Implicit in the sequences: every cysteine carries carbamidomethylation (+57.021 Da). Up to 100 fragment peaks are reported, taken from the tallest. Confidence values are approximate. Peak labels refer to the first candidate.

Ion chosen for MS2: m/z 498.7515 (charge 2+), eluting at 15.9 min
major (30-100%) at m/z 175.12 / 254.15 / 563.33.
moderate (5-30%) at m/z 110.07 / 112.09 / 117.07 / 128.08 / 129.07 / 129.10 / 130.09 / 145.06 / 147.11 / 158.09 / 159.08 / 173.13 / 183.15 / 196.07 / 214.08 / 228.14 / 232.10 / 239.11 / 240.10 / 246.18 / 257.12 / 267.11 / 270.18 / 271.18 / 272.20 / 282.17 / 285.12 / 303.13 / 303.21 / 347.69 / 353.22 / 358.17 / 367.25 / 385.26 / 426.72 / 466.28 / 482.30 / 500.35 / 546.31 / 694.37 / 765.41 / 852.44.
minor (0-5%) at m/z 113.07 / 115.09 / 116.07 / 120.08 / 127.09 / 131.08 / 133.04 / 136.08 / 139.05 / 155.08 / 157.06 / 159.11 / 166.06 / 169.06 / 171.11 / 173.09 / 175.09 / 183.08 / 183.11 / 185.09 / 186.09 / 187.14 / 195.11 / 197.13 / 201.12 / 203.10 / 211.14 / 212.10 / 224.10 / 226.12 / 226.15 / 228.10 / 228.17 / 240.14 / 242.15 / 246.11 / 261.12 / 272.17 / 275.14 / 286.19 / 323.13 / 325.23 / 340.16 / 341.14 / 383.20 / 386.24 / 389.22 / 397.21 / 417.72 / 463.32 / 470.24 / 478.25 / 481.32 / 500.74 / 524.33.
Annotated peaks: y4 at 563.33, y1 at 175.12, b3-H2O at 214.08, b4-H2O at 285.12, y5 at 694.37, y6 at 765.41, y4(2+) at 282.17, b4 at 303.13, y7 at 852.44, b2 at 145.06, int. SA at 159.08, y5(2+) at 347.69, a2 at 117.07, y7(2+) at 426.72, y4-NH3 at 546.31, y1-NH3 at 158.09, Imm-R-NH3 at 112.09, y3 at 466.28, b3 at 232.10, y2 at 303.21, a4 at 275.14, int. SA-CO at 131.08, Imm-Y at 136.08, y2-NH3 at 286.19, int. PYK at 389.22, y7-H2O(2+) at 417.72, y8(2+) at 470.24, int. PY at 261.12
Peptide: GSSAMPYKR
Confidence: 99%
Elemental formula: C42H69N13O13S | Calculated monoisotopic mass: 995.4859 Da | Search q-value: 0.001 | Protein: Adenylosuccinate lyase (ADSL, P30566) | Location: 288-296 | Precursor neutral mass: 995.488 Da | Specificity: one end was not made by the enzyme

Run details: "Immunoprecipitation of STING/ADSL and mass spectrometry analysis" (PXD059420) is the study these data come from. This sample is of Homo sapiens origin. The study looks for proteins that interact with STING under hypoxia in a breast cancer cell line, using anti-Flag immunoprecipitation of Flag-STING followed by gel separation and LC-MS/MS. It also maps phosphorylation of purified ADSL by IKKβ in an in vitro kinase assay. Experimental condition: strain: BT-549; material: cells; genotype: Flag-STING expression; treatment: anti-Flag immunoprecipitation. Proteolysis was carried out with trypsin. Data were collected with HCD fragmentation on LTQ Orbitrap Elite.